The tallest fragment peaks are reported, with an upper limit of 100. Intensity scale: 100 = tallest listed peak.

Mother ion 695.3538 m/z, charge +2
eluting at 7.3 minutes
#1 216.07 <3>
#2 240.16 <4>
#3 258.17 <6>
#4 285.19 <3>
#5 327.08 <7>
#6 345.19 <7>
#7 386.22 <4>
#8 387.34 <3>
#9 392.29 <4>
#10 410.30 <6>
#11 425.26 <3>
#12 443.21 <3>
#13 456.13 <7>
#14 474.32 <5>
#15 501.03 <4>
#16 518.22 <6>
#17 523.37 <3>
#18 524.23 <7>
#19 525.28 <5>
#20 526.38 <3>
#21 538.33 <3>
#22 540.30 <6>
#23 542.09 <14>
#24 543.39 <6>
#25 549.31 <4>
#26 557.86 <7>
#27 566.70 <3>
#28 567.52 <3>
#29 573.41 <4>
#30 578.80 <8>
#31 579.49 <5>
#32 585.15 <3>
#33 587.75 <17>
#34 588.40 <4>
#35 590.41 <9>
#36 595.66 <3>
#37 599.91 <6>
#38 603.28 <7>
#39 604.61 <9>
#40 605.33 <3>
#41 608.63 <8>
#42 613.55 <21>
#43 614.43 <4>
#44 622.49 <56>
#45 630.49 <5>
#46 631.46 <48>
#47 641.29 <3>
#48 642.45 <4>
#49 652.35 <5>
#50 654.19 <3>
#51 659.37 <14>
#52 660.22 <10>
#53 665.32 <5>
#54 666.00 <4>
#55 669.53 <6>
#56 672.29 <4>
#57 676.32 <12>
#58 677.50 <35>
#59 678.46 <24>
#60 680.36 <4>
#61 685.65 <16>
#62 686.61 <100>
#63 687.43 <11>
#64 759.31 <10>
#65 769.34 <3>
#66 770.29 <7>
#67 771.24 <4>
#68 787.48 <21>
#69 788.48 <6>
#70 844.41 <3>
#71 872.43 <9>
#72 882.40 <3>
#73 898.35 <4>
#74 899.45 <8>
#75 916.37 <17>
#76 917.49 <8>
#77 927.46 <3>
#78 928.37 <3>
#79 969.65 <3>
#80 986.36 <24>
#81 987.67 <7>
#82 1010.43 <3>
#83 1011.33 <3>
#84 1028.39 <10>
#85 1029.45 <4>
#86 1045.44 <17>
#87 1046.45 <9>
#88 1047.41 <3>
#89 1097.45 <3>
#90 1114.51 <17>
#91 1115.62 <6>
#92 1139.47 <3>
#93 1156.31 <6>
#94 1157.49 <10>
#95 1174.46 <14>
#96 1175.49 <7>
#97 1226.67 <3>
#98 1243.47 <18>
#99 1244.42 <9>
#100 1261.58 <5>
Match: SKEEERLNQEK, probability 99%
PTMs: none; Theoretical neutral mass: 1388.6896 Da; Backbone bonds with an ion: 9 of 10; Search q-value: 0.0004; Precursor neutral mass: 1388.693 Da; Order not fixed by the main ion series: S1-K2
Assigned peaks: b2 = 216.07, b3-H2O = 327.08, b3 = 345.19, b4-H2O = 456.13, y4 = 518.22, y9-H2O^2+ = 578.80, b5-H2O = 585.15, y9^2+ = 587.75, b5 = 603.28, b10^2+ = 622.49, y5 = 631.46, precursor-H2O^2+ = 686.61, b6 = 759.31, y6-H2O = 769.34, y6-NH3 = 770.29, y6-NH3 isotope = 771.24, y6 = 787.48, y6 isotope = 788.48, a7 = 844.41, b7 = 872.43, y7-H2O = 898.35, y7-NH3 = 899.45, y7 = 916.37, y7 isotope = 917.49, b8 = 986.36, y8-NH3 = 1028.39, y8-NH3 isotope = 1029.45, y8 = 1045.44, y8 isotope = 1046.45, b9-NH3 = 1097.45, b9 = 1114.51, b9 isotope = 1115.62, y9-NH3 = 1157.49, y9 = 1174.46, y9 isotope = 1175.49, b10 = 1243.47, b10 isotope = 1244.42

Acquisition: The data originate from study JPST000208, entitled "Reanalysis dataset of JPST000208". Origin (species): Homo sapiens. Sample details: material: cultured cells; health: colorectal cancer; mixed cell lines: SW480 (non-metastatic) and SW620 (metastatic). Enzyme: trypsin. Measurements were performed with LTQ Orbitrap Velos as the instrument. Fragment masses are of low resolution, good to about 0.5 m/z.